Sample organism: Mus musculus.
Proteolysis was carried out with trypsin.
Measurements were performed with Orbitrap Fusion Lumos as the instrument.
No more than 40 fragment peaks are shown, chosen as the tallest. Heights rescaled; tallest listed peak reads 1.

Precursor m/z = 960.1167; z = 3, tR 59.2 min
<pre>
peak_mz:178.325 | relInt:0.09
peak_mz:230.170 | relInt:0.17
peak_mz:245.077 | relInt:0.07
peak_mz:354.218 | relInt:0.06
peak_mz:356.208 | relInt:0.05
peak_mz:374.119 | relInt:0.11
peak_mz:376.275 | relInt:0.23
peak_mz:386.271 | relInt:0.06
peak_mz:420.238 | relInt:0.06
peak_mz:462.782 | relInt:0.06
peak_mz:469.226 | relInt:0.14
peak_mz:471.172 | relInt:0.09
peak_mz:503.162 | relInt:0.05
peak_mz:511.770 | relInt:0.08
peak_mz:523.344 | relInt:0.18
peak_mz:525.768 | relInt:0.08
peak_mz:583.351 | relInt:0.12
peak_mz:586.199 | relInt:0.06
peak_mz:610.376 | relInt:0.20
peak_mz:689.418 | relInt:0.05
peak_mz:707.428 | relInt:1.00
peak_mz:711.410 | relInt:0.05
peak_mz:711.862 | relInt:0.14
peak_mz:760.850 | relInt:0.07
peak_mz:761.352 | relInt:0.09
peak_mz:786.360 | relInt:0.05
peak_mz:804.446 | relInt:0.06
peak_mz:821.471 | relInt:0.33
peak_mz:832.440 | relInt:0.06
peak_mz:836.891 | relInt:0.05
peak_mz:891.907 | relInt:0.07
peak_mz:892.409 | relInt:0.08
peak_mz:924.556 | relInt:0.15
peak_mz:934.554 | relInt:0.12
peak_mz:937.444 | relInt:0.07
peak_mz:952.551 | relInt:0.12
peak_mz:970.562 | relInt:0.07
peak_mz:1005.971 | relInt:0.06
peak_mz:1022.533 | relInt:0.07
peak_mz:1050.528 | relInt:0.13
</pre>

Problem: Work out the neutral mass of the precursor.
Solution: The expression (m/z − 1.00728) × 3 evaluates to 2877.328 Da.

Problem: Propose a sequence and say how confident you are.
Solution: [TMT6plex]-RQS[Phospho]QQLPEEDC[Methylthio]M[Oxidation]QLNPSFK[TMT6plex] (99%)

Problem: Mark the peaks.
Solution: 230.17 is cleaved tag | 245.08 is internal ED | 354.22 is y4++ | 356.21 is b4-H3PO4++ | 374.12 is internal EED | 376.28 is y1+ | 386.27 is b1+ | 420.24 is b5-H3PO4++ | 469.23 is b5++ | 471.17 is internal PEED | 523.34 is y2+ | 525.77 is b6++ | 583.35 is b3-H3PO4+ | 610.38 is y3+ | 689.42 is y4-H2O+ | 707.43 is y4+ | 711.41 is b4-H3PO4+ | 711.86 is b10-H3PO4++ | 760.85 is b10++ | 761.35 is b10++ 13C | 786.36 is b11-H3PO4++ | 804.45 is y5-NH3+ | 821.47 is y5+ | 934.55 is y6+ | 937.44 is b5+ | 952.55 is b6-H3PO4+ | 1022.53 is a6+ | 1050.53 is b6+

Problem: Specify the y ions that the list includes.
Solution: y1, y2, y3, y4, y5 and y6.

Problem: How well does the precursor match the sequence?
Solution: Since the calculated m/z is 960.1162, the error works out to +0.6 ppm.

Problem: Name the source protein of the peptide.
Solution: Inactive phospholipid phosphatase 7 (Plpp7, Q91WB2), residues 60 to 78.